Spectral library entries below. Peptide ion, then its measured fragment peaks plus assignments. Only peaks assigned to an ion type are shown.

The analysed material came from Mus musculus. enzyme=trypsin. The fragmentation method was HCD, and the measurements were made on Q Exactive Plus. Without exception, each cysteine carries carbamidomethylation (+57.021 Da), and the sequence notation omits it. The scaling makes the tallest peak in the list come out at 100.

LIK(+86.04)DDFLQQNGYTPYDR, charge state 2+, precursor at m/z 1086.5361
120.08[6] <immonium F>
136.08[5] <immonium Y>
175.12[53] <y1>
199.18[29] <a2>
227.17[8] <b2>
242.15[4] <int(LQ)>
263.10[5] <int(DF)>
273.12[5] <y2-NH3>
290.15[9] <y2>
328.22[6] <int(IK(+86.04))>
330.17[22] <int(K(+86.04)D)>
378.13[14] <int(DDF)>
436.18[5] <y3-NH3>
441.31[15] <b3>
443.25[8] <int(IK(+86.04)D)>
445.19[43] <int(K(+86.04)DD)>
453.21[4] <y3>
491.22[14] <int(DDFL)>
533.24[15] <y4-NH3>
550.26[100] <y4>
556.34[6] <b4>
558.28[6] <int(IK(+86.04)DD)>
592.26[9] <int(K(+86.04)DDF)>
651.31[29] <y5>
814.38[8] <y6>
818.43[5] <b6>
871.40[29] <y7>
968.41[6] <y8-NH3>
985.44[36] <y8>
1095.50[5] <y9-H2O>
1096.48[17] <y9-NH3>
1113.50[35] <y9>
1223.54[7] <y10-H2O>
1224.54[16] <y10-NH3>
1241.55[42] <y10>
1354.65[25] <y11>
1501.71[9] <y12>
1616.74[6] <y13>
Confidence: 90%

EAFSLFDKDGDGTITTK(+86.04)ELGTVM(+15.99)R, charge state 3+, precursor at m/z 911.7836
120.08[64] <immonium F>
173.09[25] <a2>
175.12[22] <y1>
183.08[12] <b2-H2O>
201.09[37] <b2>
316.18[24] <int(TIT)>
322.15[20] <y2>
348.16[16] <b3>
357.23[14] <y3-CH4SO>
417.18[29] <b4-H2O>
421.22[15] <y3>
435.19[15] <b4>
445.23[16] <int(TK(+86.04)E)>
458.27[22] <y4-CH4SO>
515.29[85] <y5-CH4SO>
518.28[10] <y8++>
522.27[25] <y4>
530.26[19] <b5-H2O>
546.28[9] <int(TTK(+86.04)E)>
548.27[10] <b5>
579.29[90] <y5>
628.38[68] <y6-CH4SO>
692.38[58] <y6>
757.42[100] <y7-CH4SO>
821.42[67] <y7>
971.55[47] <y8-CH4SO>
1035.56[26] <y8>
1072.61[52] <y9-CH4SO>
1136.59[24] <y9>
1220.64[9] <y10-NH3>
1225.55[12] <b11>
1237.64[23] <y10>
1365.61[18] <b13-H2O>
1383.62[12] <b13>
Confidence: 90%

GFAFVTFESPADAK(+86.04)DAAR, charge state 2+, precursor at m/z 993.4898
120.08[53] <immonium F>
175.12[27] <y1>
177.10[26] <a2>
191.12[14] <int(FA-CO)>
201.12[6] <int(VT)>
205.10[60] <b2>
219.11[21] <int(FA)>
219.15[11] <int(FV-CO)>
221.13[9] <int(TF-CO)>
231.11[9] <int(TF-H2O)>
247.14[7] <int(FV)>
249.12[8] <int(TF)>
276.13[100] <b3>
284.13[6] <int(PAD)>
317.19[49] <y3>
330.18[20] <int(FVT-H2O)>
348.19[6] <int(FVT)>
395.21[19] <a4>
423.20[14] <b4>
432.22[10] <y4>
646.36[6] <y5>
684.32[7] <int(PADAK(+86.04)D)>
717.39[71] <y6>
832.42[12] <y7>
903.45[7] <y8>
1000.51[91] <y9>
1087.54[80] <y10>
1198.57[11] <y11-H2O>
1216.58[49] <y11>
1363.65[40] <y12>
1446.68[7] <y13-H2O>
1464.70[62] <y13>
1563.76[11] <y14>
Confidence: 90%

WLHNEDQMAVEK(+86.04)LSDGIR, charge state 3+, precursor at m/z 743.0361
101.07[9] <immonium Q>
104.05[29] <immonium M>
110.07[16] <immonium H>
158.09[7] <y1-NH3>
159.09[14] <immonium W>
175.12[43] <y1>
201.12[7] <int(LS)>
244.09[7] <int(NE)>
252.11[6] <int(HN)>
326.17[19] <int(EK(+86.04)-H2O)>
344.18[10] <int(EK(+86.04))>
345.23[98] <y3>
398.18[7] <b6++>
437.23[20] <b3>
437.76[6] <y7++>
460.25[21] <y4>
462.21[10] <b7++>
496.18[12] <int(HNED)>
519.21[9] <b8-NH3++>
527.72[10] <b8++>
547.29[98] <y5>
551.28[7] <b4>
660.37[100] <y6>
795.34[22] <b6>
874.50[59] <y7>
906.38[13] <b7-NH3>
923.40[64] <b7>
985.54[19] <y8-H2O>
1003.55[77] <y8>
1037.42[7] <b8-NH3>
1054.44[30] <b8>
1102.61[40] <y9>
1125.48[33] <b9>
1173.65[16] <y10>
1353.59[12] <b11>
Confidence: 90%